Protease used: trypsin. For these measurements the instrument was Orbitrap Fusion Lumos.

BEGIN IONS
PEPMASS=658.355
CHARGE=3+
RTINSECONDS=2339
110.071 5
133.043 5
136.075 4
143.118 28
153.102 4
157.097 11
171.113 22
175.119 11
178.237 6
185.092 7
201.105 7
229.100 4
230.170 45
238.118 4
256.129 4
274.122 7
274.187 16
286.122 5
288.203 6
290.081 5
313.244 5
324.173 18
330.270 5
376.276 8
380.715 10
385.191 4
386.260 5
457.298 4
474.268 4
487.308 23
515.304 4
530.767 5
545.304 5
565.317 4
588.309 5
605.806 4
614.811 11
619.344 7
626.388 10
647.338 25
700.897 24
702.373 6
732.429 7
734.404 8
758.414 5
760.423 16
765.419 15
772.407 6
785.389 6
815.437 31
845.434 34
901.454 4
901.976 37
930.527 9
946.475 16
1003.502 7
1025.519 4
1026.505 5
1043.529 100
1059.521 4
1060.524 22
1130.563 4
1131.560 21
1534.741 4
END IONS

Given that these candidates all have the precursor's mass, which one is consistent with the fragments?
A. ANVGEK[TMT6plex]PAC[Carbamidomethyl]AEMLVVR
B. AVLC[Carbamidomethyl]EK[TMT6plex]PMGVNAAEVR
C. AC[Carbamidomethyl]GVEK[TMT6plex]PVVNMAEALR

Choice B, AVLC[Carbamidomethyl]EK[TMT6plex]PMGVNAAEVR.

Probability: 0.99
Labelled peaks:
y1 +R	175.119
y2 +V	274.187
y4 +AE	474.268
y5 +A	545.304
y7 +VN	758.414
y8 +G	815.437
y9 +M	946.475
y10 +P	1043.529
y11++ +K[TMT6plex]	700.897
y12++ +E	765.419
y13++ +C[Carbamidomethyl]	845.434
y14++ +L	901.976
b2 +AV	171.113
b6	930.527
y10-H2O	1025.519
y10-NH3	1026.505
b2-H2O	153.102
a2	143.118
int(GV)	157.097
int(PM-CO)	201.105
int(PM)	229.100
int(LC[Carbamidomethyl])	274.122
int(PMG)	286.122
int(C[Carbamidomethyl]E)	290.081
int(PMGV)	385.191
int(EK[TMT6plex])	487.308
int(C[Carbamidomethyl]EK[TMT6plex])	647.338
int(LC[Carbamidomethyl]EK[TMT6plex])	760.423
immonium C(cam)	133.043
cleaved tag	230.170